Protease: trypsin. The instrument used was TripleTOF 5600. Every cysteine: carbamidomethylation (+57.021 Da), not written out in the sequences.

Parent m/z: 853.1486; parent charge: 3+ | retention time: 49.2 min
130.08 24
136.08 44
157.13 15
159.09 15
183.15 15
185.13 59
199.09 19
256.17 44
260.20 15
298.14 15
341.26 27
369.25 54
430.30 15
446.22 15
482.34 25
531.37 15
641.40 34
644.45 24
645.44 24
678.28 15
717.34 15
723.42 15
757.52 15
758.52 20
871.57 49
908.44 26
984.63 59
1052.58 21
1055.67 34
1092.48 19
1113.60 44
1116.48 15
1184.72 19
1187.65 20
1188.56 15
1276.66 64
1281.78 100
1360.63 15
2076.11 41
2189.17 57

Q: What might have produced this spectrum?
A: LAALLMENKEYPEALNLLTGLIK [confident]

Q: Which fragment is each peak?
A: 430.30 = y4, 757.52 = y7 +LLT, 871.57 = y8 +N, 984.63 = y9 +L, 1055.67 = y10 +A, 1184.72 = y11 +E, 1281.78 = y12 +P, 641.40 = y12++, 2076.11 = y18, 2189.17 = y19 +L, 185.13 = b2 +LA, 256.17 = b3 +A, 369.25 = b4 +L, 482.34 = b5 +L, 1113.60 = b10, 1276.66 = b11 +Y, 157.13 = a2, 298.14 = int. PEA, 136.08 = imm Y

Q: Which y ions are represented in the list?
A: y4, y7, y8, y9, y10, y11, y12, y18 and y19.